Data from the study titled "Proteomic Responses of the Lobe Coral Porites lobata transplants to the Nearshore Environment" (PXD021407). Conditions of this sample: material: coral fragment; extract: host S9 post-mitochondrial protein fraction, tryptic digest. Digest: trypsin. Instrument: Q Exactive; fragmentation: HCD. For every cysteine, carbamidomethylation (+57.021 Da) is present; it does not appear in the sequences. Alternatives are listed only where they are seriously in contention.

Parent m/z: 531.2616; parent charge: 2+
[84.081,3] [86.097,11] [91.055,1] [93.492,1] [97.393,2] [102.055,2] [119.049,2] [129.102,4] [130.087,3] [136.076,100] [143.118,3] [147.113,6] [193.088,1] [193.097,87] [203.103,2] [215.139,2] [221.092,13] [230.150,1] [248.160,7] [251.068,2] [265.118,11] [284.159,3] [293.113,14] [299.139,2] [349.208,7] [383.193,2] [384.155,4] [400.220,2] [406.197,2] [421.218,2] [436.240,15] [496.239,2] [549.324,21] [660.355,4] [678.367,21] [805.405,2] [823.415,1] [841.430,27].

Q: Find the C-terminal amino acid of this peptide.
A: Lysine, symbol K.

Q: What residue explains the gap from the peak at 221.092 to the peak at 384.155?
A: The spacing comes out at 163.063. That corresponds to tyrosine (Y), residue mass 163.063.

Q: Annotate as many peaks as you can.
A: 147.113 y1 +K | 248.160 y2 +T | 349.208 y3 +T | 436.240 y4 +S | 549.324 y5 +I | 678.367 y6 +E | 841.430 y7 +Y | 421.218 y7^2+ | 221.092 b2 +GY | 384.155 b3 +Y | 129.102 y1-18 | 130.087 y1-17 | 230.150 y2-18 | 660.355 y6-18 | 823.415 y7-18 | 193.097 a2 | 203.103 internal TT | 265.118 internal YE-28 | 293.113 internal YE | 406.197 internal YEI | 84.081 Imm-K-17 | 86.097 Imm-L/I | 102.055 Imm-E | 136.076 Imm-Y

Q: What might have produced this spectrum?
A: GYYEISTTK
Posterior probability: 0.99
Next best: none